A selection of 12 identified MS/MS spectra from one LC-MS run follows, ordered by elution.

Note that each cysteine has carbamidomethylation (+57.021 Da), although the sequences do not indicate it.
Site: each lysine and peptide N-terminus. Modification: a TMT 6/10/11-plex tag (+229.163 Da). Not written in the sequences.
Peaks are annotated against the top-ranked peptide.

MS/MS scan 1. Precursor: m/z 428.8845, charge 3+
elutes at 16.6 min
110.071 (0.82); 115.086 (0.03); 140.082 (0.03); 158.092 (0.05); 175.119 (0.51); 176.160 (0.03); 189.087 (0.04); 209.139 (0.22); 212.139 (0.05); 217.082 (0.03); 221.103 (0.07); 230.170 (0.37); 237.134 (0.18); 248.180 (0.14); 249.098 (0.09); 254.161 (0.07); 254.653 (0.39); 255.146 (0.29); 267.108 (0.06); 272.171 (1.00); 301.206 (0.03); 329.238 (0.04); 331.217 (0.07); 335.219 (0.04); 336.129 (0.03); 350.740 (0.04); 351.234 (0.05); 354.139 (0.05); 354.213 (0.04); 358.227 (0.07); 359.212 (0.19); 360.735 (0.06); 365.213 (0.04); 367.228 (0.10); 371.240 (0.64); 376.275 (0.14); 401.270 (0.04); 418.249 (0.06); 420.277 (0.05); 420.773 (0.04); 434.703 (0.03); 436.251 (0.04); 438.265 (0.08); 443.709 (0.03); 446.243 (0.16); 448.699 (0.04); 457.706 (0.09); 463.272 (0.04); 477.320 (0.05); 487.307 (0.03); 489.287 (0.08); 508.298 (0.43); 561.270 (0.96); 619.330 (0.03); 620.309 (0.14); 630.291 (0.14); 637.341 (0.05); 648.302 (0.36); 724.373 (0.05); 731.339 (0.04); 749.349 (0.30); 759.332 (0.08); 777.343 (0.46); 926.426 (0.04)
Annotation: 175.119: y1 +R, 272.171: y2 +P, 371.240: y3 +V, 508.298: y4 +H, 254.653: y4^2, 637.341: y5 +E, 724.373: y6 +S, 926.426: y8 +SD, 359.212: b1 +E, 446.243: b2 +S, 561.270: b3 +D, 648.302: b4 +S, 777.343: b5 +E, 457.706: b6^2 +H, 158.092: y1-17, 254.161: y2-18, 255.146: y2-17, 354.213: y3-17, 619.330: y5-18, 620.309: y5-17, 630.291: b4-18, 759.332: b5-18, 448.699: b6-18^2, 331.217: a1, 418.249: a2, 749.349: a5, 189.087: int SE-28, 209.139: int HV-28, 217.082: int SE, 237.134: int HV, 249.098: int EH-18, 267.108: int EH, 336.129: int SEH-18, 354.139: int SEH, 110.071: imm(H), 230.170: intact tag
Peptide: ESDSEHVPR (99%)

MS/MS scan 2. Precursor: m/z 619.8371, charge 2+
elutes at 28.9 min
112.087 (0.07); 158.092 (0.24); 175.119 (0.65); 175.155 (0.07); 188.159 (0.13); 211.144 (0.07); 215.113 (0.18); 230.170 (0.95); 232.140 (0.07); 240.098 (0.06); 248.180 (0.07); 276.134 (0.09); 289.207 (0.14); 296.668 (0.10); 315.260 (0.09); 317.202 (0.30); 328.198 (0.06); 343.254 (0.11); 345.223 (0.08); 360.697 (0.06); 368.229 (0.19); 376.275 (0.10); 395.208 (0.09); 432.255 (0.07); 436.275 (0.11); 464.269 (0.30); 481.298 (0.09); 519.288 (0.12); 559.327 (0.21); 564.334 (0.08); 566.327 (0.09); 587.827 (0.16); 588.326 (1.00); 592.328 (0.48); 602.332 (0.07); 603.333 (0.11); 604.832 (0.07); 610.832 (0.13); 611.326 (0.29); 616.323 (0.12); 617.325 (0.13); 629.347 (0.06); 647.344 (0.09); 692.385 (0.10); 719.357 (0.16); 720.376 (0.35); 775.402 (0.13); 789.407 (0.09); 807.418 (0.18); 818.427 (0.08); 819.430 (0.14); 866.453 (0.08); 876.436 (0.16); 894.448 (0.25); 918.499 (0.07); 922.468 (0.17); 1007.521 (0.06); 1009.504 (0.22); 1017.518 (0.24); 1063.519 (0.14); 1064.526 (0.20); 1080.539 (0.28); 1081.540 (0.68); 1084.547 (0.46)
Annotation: 175.119: y1 +R, 232.140: y2 +G, 345.223: y3 +L, 432.255: y4 +S, 519.288: y5 +S, 647.344: y6 +Q, 775.402: y7 +Q, 922.468: y8 +F, 317.202: b1 +S, 464.269: b2 +F, 592.328: b3 +Q, 807.418: b5 +QS, 894.448: b6 +S, 158.092: y1-17, 215.113: y2-17, 328.198: y3-17, 789.407: b5-18, 876.436: b6-18, 289.207: a1, 436.275: a2, 564.334: a3, 866.453: a6, 610.832: parent-18^2, 611.326: parent-17^2, 276.134: int FQ, 112.087: imm(R-17), 230.170: intact tag
Peptide: SFQQSSLGR (99%)

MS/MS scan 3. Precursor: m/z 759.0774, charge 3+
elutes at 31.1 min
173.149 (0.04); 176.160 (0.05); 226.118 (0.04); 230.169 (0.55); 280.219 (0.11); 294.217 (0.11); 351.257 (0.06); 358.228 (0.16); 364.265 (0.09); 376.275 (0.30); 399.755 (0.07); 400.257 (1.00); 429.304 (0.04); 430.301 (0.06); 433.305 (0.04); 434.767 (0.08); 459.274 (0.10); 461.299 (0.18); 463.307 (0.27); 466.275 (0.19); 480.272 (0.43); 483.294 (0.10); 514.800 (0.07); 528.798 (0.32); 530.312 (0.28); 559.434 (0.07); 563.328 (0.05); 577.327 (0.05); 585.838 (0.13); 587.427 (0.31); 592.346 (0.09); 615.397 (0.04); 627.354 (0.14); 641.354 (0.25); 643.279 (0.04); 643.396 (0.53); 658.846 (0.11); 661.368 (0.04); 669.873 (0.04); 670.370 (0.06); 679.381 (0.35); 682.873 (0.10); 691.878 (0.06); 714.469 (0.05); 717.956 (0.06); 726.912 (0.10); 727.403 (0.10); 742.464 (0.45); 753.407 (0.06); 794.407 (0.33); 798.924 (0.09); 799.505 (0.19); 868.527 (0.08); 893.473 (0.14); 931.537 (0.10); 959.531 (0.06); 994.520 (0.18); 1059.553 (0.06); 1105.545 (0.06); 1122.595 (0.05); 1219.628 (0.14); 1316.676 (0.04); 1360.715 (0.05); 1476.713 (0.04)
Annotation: 376.275: y1 +K, 463.307: y2 +S, 592.346: y3 +E, 679.381: y4 +S, 794.407: y5 +D, 893.473: y6 +V, 994.520: y7 +T, 1219.628: y9 +PQ, 1316.676: y10 +P, 658.846: y10^2, 1476.713: y11 +C, 587.427: b1 +K, 294.217: b1^2, 799.505: b3 +PD, 400.257: b3^2, 959.531: b4 +C, 480.272: b4^2, 528.798: b5^2 +P, 577.327: b6^2 +P, 641.354: b7^2 +Q, 691.878: b8^2 +T, 798.924: b10^2 +VD, 661.368: y4-18, 1105.545: y8-17, 682.873: b8-18^2, 559.434: a1, 931.537: a4, 753.407: parent-17^3, 226.118: int PQ, 230.169: intact tag
Peptide: KPDCPPQTVDSESK (99%)

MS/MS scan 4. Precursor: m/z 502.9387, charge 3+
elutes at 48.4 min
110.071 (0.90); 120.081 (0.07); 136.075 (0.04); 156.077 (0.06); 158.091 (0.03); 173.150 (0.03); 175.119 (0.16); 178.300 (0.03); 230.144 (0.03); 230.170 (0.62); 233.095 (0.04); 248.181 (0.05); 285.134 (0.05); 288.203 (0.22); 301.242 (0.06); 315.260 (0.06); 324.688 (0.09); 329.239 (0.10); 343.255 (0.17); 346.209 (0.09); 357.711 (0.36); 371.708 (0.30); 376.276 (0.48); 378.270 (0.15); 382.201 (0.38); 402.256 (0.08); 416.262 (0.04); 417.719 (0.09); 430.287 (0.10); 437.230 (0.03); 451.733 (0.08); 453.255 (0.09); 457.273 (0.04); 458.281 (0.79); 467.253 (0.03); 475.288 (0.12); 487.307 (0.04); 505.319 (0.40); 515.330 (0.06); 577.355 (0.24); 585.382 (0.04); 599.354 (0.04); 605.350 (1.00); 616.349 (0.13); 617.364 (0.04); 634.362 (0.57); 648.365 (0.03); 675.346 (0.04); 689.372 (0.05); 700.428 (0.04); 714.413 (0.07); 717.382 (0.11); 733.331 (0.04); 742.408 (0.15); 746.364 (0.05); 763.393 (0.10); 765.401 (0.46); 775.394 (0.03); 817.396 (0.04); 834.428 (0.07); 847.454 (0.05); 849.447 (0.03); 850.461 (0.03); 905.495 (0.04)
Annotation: 376.276: y1 +K, 505.319: y2 +E, 634.362: y3 +E, 765.401: y4 +M, 451.733: y5^2 +H, 329.239: b1 +V, 458.281: b2 +E, 605.350: b3 +F, 742.408: b4 +H, 371.708: b4^2, 437.230: b5^2 +M, 487.307: y2-18, 616.349: y3-18, 301.242: a1, 430.287: a2, 577.355: a3, 714.413: a4, 285.134: int FH, 110.071: imm(H), 120.081: imm(F), 230.170: intact tag
Peptide: VEFHMEEK (99%)

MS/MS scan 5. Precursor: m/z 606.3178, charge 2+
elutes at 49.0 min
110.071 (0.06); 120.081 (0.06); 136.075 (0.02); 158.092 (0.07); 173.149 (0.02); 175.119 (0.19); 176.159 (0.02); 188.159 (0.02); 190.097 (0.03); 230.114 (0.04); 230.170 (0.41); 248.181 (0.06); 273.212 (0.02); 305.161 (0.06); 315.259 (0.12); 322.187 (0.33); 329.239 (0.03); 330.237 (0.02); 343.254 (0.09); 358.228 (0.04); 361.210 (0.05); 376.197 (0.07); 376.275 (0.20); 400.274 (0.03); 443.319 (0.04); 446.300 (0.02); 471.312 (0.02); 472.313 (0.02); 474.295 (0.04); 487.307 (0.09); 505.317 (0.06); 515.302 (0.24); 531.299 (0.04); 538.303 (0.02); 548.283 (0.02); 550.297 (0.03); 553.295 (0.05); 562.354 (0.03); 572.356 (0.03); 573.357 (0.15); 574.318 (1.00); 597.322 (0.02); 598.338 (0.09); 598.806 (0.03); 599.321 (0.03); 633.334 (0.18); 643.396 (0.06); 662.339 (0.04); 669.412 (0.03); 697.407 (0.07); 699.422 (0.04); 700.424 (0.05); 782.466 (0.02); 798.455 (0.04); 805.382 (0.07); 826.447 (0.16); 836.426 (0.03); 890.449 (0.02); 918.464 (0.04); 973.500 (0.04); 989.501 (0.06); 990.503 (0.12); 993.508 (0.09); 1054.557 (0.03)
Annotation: 175.119: y1 +R, 322.187: y2 +F, 550.297: y4 +VE, 343.254: b1 +I, 400.274: b2 +G, 515.302: b3 +D, 662.339: b4 +M(ox), 890.449: b6 +VE, 158.092: y1-17, 305.161: y2-17, 633.334: y5-64, 805.382: y7-64, 598.338: b4-64, 697.407: b5-64, 826.447: b6-64, 315.259: a1, 487.307: a3, 574.318: parent-64^2, 120.081: imm(F), 230.170: intact tag
Peptide: IGDM(ox)VEFR (99%)

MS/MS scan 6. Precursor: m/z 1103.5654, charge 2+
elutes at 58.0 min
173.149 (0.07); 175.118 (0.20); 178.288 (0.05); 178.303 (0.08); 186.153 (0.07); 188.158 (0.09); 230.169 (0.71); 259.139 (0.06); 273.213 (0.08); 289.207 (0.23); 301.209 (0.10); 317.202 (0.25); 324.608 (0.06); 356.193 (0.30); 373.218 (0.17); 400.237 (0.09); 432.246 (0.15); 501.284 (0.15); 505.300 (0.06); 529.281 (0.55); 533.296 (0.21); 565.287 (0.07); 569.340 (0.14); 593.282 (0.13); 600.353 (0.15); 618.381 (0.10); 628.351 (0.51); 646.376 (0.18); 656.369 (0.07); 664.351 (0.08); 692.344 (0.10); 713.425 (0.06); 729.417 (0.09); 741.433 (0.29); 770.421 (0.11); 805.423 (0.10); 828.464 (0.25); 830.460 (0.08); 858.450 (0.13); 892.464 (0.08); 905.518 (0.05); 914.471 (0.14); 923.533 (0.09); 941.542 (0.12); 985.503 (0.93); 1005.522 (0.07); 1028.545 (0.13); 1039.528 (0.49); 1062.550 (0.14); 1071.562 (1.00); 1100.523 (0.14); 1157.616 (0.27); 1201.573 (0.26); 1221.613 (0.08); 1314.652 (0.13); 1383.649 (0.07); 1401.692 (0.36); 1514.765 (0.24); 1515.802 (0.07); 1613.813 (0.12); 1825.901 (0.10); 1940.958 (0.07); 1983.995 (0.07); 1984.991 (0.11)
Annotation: 175.118: y1 +R, 373.218: y3 +PT, 569.340: y5 +PV, 656.369: y6 +S, 770.421: y8 +GG, 914.471: y10 +GS, 985.503: y11 +A, 1100.523: y12 +D, 1201.573: y13 +T, 1314.652: y14 +I, 1401.692: y15 +S, 1514.765: y16 +L, 317.202: b1 +S, 593.282: b3 +M(ox)E, 692.344: b4 +V, 805.423: b5 +L, 892.464: b6 +S, 1221.613: b9 +ITD, 259.139: y2-17, 356.193: y3-17, 400.237: b2-64, 529.281: b3-64, 628.351: b4-64, 741.433: b5-64, 828.464: b6-64, 941.542: b7-64, 1157.616: b9-64, 289.207: a1, 565.287: a3, 664.351: a4, 1071.562: parent-64^2, 230.169: intact tag
Peptide: SM(ox)EVLSITDAGSGGSPVPTR (99%)

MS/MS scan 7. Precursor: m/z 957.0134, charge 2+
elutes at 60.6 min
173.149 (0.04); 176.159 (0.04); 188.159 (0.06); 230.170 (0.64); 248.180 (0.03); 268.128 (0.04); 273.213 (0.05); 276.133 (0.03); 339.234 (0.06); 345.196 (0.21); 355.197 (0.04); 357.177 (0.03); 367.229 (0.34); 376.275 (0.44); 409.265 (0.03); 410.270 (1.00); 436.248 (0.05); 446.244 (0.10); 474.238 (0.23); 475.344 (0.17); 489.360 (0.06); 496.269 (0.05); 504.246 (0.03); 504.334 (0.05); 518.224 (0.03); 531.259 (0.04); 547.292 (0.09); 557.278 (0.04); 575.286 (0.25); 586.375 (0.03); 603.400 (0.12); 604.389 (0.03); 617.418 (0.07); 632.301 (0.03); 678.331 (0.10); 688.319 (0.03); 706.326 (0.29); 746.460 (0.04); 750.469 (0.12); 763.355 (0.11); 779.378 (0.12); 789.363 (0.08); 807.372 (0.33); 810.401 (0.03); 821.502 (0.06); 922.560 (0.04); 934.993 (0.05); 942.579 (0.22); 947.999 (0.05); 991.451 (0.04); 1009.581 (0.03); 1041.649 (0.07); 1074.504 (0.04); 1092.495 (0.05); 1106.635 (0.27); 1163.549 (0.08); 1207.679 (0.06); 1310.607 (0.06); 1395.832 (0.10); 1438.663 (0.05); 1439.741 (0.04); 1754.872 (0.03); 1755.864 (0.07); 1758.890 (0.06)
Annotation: 376.275: y1 +K, 475.344: y2 +V, 603.400: y3 +Q, 750.469: y4 +F, 821.502: y5 +A, 922.560: y6 +T, 1009.581: y7 +S, 1106.635: y8 +P, 1207.679: y9 +T, 345.196: b1 +D, 474.238: b2 +E, 575.286: b3 +T, 706.326: b4 +M, 807.372: b5 +T, 991.451: b7 +PS, 1092.495: b8 +T, 1163.549: b9 +A, 1310.607: b10 +F, 1438.663: b11 +Q, 586.375: y3-17, 557.278: b3-18, 688.319: b4-18, 789.363: b5-18, 1074.504: b8-18, 446.244: a2, 547.292: a3, 678.331: a4, 779.378: a5, 947.999: parent-18^2, 276.133: int FQ, 357.177: int PSTA, 504.246: int PSTAF, 632.301: int PSTAFQ, 230.170: intact tag
Peptide: DETMTPSTAFQVK (90%)

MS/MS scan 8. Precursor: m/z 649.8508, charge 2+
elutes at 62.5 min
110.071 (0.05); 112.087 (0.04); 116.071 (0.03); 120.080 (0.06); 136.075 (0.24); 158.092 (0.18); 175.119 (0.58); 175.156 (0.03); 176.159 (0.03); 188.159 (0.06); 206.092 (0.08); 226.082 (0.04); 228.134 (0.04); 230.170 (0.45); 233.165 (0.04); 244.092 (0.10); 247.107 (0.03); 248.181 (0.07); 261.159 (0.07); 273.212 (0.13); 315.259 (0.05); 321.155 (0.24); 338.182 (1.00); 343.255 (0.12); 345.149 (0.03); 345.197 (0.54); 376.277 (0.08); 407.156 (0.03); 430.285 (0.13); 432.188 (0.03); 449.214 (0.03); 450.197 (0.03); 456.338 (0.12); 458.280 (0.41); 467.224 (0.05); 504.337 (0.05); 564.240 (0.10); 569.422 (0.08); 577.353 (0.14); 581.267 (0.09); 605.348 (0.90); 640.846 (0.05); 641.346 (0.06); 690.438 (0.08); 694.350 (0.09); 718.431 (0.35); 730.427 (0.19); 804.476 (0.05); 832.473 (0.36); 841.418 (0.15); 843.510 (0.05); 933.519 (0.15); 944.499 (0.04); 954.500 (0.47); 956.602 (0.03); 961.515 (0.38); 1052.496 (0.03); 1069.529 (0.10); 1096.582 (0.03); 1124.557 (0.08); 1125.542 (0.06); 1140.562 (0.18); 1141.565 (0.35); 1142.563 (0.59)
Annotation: 175.119: y1 +R, 338.182: y2 +Y, 467.224: y3 +E, 581.267: y4 +N, 694.350: y5 +I, 841.418: y6 +F, 954.500: y7 +L, 345.197: b1 +D, 458.280: b2 +L, 605.348: b3 +F, 718.431: b4 +I, 832.473: b5 +N, 961.515: b6 +E, 158.092: y1-17, 321.155: y2-17, 449.214: y3-18, 450.197: y3-17, 564.240: y4-17, 944.499: b6-17, 430.285: a2, 577.353: a3, 690.438: a4, 804.476: a5, 933.519: a6, 640.846: parent-18^2, 226.082: int NE-18, 228.134: int IN, 233.165: int LF-28, 244.092: int NE, 261.159: int LF, 407.156: int NEY, 112.087: imm(R-17), 120.080: imm(F), 136.075: imm(Y), 230.170: intact tag, 641.346: parent-18^2 13C
Peptide: DLFINEYR (99%)

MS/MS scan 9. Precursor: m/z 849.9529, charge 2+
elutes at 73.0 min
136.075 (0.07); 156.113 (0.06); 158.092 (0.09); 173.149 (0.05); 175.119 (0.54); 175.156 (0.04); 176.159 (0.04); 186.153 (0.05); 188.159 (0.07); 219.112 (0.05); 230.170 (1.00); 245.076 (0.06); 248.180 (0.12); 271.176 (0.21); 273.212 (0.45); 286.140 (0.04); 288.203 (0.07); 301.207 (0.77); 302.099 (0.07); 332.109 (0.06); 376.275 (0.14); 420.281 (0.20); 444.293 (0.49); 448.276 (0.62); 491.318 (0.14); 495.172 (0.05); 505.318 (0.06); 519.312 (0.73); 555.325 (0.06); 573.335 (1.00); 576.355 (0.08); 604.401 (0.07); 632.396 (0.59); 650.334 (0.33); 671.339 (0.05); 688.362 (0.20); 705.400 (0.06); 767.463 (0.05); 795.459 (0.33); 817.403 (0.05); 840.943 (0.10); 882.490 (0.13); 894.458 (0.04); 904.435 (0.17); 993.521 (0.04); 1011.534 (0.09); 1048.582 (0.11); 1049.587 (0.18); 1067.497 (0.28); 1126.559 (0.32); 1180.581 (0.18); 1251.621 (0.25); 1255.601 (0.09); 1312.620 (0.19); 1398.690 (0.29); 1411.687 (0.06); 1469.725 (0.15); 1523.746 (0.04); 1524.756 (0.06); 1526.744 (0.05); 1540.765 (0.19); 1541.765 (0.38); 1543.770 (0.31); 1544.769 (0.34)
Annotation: 175.119: y1 +R, 288.203: y2 +L, 444.293: y4 +GV, 573.335: y5 +E, 688.362: y6 +D, 817.403: y7 +E, 904.435: y8 +S, 1067.497: y9 +Y, 1180.581: y10 +L, 1251.621: y11 +A, 1398.690: y12 +F, 301.207: b1 +A, 448.276: b2 +F, 519.312: b3 +A, 632.396: b4 +L, 795.459: b5 +Y, 882.490: b6 +S, 1011.534: b7 +E, 1126.559: b8 +D, 1255.601: b9 +E, 1312.620: b10 +G, 1411.687: b11 +V, 158.092: y1-17, 271.176: y2-17, 555.325: y5-18, 671.339: y6-17, 993.521: b7-18, 273.212: a1, 420.281: a2, 491.318: a3, 604.401: a4, 767.463: a5, 840.943: parent-18^2, 219.112: int FA, 245.076: int ED, 286.140: int EGV, 302.099: int DEG, 332.109: int SED, 495.172: int YSED, 136.075: imm(Y), 230.170: intact tag
Peptide: AFALYSEDEGVLR (99%)
Likely also present: AFSDPFVEAEK, 2+, precursor 849.46. Ions: 376.275: y1, 505.318: y2, 576.355: y3, 650.334: b4, 705.400: y4, 894.458: b6, 1048.582: y7

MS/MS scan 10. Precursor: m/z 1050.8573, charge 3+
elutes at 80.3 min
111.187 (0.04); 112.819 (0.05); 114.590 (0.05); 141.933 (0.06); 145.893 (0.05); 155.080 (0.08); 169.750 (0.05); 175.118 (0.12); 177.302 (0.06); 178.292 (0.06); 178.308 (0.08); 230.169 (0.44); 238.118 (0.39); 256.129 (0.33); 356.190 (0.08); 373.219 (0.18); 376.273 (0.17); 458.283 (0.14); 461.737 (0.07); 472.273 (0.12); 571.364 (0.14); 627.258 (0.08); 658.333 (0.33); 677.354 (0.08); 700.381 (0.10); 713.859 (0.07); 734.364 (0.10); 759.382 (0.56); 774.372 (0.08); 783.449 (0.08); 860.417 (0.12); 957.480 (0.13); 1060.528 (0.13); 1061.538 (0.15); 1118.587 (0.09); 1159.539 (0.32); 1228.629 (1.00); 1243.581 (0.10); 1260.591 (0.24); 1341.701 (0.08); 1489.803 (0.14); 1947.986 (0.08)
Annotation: 175.118: y1 +R, 373.219: y3 +PT, 860.417: y8, 1060.528: y10 +SL, 1228.629: y12 +PA, 1341.701: y13 +L, 472.273: b2 +NQ, 658.333: b4 +GE, 759.382: b5 +T, 957.480: b7 +PT, 1159.539: b9 +SD, 1260.591: b10 +T, 356.190: y3-17, 155.080: int PG, 238.118: int TPG-18, 256.129: int TPG, 230.169: intact tag, 1061.538: y10 13C
Peptide: NQGETPTSDTPGTFFLPASLSANNTPTR (90%)

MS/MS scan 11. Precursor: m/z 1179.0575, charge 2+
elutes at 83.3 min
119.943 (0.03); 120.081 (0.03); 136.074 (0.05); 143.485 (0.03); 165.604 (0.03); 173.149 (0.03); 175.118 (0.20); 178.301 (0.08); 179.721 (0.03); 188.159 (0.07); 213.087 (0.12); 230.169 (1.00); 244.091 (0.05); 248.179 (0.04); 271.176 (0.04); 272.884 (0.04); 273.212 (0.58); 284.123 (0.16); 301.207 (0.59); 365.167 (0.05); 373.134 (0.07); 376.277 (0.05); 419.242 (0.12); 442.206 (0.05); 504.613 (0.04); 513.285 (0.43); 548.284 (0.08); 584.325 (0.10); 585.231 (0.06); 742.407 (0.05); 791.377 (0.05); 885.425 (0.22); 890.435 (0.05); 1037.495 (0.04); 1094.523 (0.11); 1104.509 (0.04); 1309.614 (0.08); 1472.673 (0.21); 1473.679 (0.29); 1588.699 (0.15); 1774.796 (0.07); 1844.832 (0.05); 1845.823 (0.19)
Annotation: 175.118: y1 +R, 419.242: y3 +MI, 548.284: y4 +E, 791.377: y6 +NE, 890.435: y7 +V, 1037.495: y8 +F, 1094.523: y9 +G, 1309.614: y11 +SQ, 1472.673: y12 +Y, 1844.832: y15 +AWD, 301.207: b1 +A, 513.285: b3 +PD, 584.325: b4 +A, 885.425: b6 +WD, 271.176: y2-17, 273.212: a1, 213.087: int PD, 244.091: int NE, 284.123: int PDA, 373.134: int NEE, 585.231: int PDAWD, 120.081: imm(F), 136.074: imm(Y), 230.169: intact tag, 1473.679: y12 13C
Peptide: APDAWDYSQGFVNEEMIR (99%)

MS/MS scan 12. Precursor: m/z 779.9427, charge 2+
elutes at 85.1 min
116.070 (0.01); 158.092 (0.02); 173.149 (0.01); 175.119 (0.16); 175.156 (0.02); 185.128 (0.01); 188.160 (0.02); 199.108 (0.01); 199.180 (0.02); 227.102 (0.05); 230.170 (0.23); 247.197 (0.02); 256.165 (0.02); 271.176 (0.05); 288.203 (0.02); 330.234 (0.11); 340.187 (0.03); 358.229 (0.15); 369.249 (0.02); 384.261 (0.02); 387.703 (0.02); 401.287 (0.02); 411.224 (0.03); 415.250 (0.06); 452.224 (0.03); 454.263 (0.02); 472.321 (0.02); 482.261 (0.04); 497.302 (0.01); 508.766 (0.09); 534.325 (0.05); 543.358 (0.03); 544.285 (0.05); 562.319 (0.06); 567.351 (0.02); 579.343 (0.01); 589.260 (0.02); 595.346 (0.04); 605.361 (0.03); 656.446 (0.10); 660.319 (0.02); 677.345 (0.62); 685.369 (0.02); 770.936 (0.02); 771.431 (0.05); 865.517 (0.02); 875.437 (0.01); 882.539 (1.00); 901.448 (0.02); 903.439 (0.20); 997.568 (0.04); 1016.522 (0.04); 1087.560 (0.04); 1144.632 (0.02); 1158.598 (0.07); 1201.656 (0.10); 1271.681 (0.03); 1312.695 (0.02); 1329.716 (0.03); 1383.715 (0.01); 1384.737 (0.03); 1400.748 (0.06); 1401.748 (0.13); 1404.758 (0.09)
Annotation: 175.119: y1 +R, 288.203: y2 +I, 401.287: y3 +L, 472.321: y4 +A, 543.358: y5 +A, 656.446: y6 +I, 882.539: y8 +PE, 997.568: y9 +D, 1144.632: y10 +F, 1201.656: y11 +G, 358.229: b1 +Q, 415.250: b2 +G, 562.319: b3 +F, 677.345: b4 +D, 903.439: b6 +PE, 1016.522: b7 +I, 1087.560: b8 +A, 1158.598: b9 +A, 1271.681: b10 +L, 158.092: y1-17, 271.176: y2-17, 384.261: y3-17, 865.517: y8-17, 660.319: b4-17, 330.234: a1, 534.325: a3, 770.936: parent-18^2, 771.431: parent-17^2, 185.128: int IA, 199.108: int PE-28, 227.102: int PE, 256.165: int IAA, 340.187: int PEI, 369.249: int IAAL, 411.224: int PEIA, 482.261: int PEIAA, 595.346: int PEIAAL, 230.170: intact tag
Peptide: QGFDPEIAALIR (99%)

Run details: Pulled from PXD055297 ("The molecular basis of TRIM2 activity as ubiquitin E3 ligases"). The study covers Homo sapiens and Mus musculus. Lysis, reduction/alkylation, SP3 trypsin digestion, TMT isobaric labelling, pooling, offline high pH reversed-phase fractionation; nanoLC C18 with DDA on Orbitrap Fusion Lumos, positive mode. The sample: method: TMT isobaric labelling, high pH reversed-phase fractionation, nanoLC-MS/MS DDA; fraction: fraction 11. Peptides were produced with trypsin as the protease. Ions fragmented via HCD.